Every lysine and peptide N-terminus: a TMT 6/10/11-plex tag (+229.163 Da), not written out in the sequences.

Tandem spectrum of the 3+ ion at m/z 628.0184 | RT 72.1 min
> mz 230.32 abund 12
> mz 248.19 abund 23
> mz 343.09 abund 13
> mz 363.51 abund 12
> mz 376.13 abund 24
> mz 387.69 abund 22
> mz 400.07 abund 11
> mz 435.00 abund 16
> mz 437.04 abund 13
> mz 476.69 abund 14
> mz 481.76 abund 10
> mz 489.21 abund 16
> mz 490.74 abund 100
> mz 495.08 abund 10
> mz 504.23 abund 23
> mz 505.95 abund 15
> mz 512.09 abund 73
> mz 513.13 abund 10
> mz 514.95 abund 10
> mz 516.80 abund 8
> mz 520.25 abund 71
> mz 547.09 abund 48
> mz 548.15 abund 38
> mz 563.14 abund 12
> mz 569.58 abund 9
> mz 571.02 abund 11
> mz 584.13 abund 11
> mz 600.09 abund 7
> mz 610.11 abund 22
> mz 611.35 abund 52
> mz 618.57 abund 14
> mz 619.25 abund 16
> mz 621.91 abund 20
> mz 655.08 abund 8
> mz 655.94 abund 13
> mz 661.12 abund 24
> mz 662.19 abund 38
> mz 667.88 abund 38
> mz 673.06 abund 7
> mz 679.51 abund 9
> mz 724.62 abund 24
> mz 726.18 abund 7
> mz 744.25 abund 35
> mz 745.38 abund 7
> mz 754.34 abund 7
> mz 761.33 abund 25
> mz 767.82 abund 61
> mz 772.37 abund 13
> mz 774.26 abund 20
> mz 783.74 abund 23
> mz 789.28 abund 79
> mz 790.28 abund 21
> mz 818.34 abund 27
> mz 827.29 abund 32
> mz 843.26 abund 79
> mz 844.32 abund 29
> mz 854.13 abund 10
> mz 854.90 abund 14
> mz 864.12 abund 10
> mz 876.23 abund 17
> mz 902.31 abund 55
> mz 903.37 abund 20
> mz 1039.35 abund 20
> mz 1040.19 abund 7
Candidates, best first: {"DVGATAVHIQLIMER": "confident, 99%"}
Modified residues: only the fixed ones
Matched intensity: 54%
Cleavages seen: 9 of 14
Source protein: Dedicator of cytokinesis protein 5 (DOCK5, Q9H7D0)
Position in protein: 917-931
Taxon: Homo sapiens
Observed mass: 1881.033 Da
Peak annotations:
y3 435.00
b8-H2O++ 481.76
b8++ 490.74
y8++ 520.25
b9++ 547.09
y4 548.15
y9++ 569.58
b10++ 611.35
prec-H2O+++ 621.91
y11++ 655.94
y5 661.12
b11++ 667.88
b5 673.06
b12++ 724.62
b6-H2O 726.18
b6 744.25
b6 isotope 745.38
y6 789.28
y6 isotope 790.28
b7 843.26
b7 isotope 844.32
y7 902.31
y7 isotope 903.37
y8 1039.35
y8 isotope 1040.19

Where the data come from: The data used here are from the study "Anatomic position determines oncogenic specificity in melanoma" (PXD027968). Sample organism: Homo sapiens. Sample details: strain: WM3918; material: melanoma cells; genotype: CRKL overexpression; extract: anti-V5 immunoprecipitation; multiplexed groups: V5-tagged CRKL bait (6 replicates) and untagged CRKL control (5 replicates). Proteolysis: trypsin. The fragmentation method was CID, and the measurements were made on Orbitrap Fusion Lumos. Fragments were measured at unit resolution, so match them within 0.5 m/z.